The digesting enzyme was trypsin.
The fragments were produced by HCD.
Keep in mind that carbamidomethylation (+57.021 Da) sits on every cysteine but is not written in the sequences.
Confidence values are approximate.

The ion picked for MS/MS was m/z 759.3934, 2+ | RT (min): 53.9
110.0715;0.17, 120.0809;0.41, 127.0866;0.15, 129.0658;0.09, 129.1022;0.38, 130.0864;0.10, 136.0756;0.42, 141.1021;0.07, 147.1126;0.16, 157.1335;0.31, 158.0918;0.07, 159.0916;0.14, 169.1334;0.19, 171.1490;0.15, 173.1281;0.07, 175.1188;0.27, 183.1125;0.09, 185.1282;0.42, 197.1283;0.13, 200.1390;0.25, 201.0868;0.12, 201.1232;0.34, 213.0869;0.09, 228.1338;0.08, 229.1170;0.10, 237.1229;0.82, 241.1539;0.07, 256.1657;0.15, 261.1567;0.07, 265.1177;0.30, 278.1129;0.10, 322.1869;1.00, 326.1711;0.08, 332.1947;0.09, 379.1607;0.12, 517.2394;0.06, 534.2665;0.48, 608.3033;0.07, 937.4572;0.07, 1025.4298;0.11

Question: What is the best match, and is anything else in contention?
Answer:
1. ALAEPVESLFEAGGK (near certain, 99%)

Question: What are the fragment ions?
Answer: 147.1126 y_1, 261.1567 y_3, 332.1947 y_4, 608.3033 y_6, 937.4572 y_9, 185.1282 b_2, 256.1657 b_3, 129.1022 y_1-H2O, 130.0864 y_1-NH3, 157.1335 a_2, 326.1711 internal EPV, 120.0809 immonium F

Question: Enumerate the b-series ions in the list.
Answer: b2 and b3.